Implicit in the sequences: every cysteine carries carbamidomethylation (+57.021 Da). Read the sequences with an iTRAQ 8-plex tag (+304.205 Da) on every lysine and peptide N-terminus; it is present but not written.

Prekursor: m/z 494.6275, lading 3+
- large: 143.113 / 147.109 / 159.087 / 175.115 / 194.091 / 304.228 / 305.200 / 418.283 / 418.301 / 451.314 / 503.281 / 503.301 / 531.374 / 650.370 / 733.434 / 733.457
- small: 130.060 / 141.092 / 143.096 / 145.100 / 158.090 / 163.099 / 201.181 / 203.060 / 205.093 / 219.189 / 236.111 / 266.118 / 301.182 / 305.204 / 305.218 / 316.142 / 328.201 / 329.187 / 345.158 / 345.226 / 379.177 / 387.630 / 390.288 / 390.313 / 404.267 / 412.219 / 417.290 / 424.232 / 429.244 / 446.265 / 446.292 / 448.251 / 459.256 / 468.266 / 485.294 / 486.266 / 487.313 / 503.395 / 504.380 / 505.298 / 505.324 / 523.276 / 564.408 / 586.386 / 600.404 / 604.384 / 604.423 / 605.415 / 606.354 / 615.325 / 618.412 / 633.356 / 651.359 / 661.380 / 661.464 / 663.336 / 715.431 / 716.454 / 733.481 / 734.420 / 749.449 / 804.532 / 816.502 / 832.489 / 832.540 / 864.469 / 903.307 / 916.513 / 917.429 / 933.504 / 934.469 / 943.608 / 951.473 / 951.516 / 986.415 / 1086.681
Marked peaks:
ion	m/z
y3	345.226
y4	446.265
y5	503.301
y6	650.370
y8	864.469
y9	951.473
b1	418.301
b2	531.374
b3	618.412
b4	733.434
y1-NH3	158.090
y3-NH3	328.201
y4-NH3	429.244
y5-NH3	486.266
y9-NH3	934.469
b3-H2O	600.404
b4-H2O	715.431
a2	503.395
What it could be:
  LISDVFGTGIR (confidence 99%)
Modifications: only the fixed ones; Calculated monoisotopic mass: 1480.8556 Da; Precursor mass error: +3.4 ppm; Bond coverage: 8 of 10; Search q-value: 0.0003; Precursor neutral mass: 1480.861 Da; Residues the ladder does not order: G9-R11

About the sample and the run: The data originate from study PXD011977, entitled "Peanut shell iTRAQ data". This one is from Arachis hypogaea. Sample conditions: run type: fraction series; material: shell; extract: high-pH reversed-phase peptide fraction; itraq channels: mixed treatment conditions. Protease for the digest: trypsin. Recorded on TripleTOF 5600.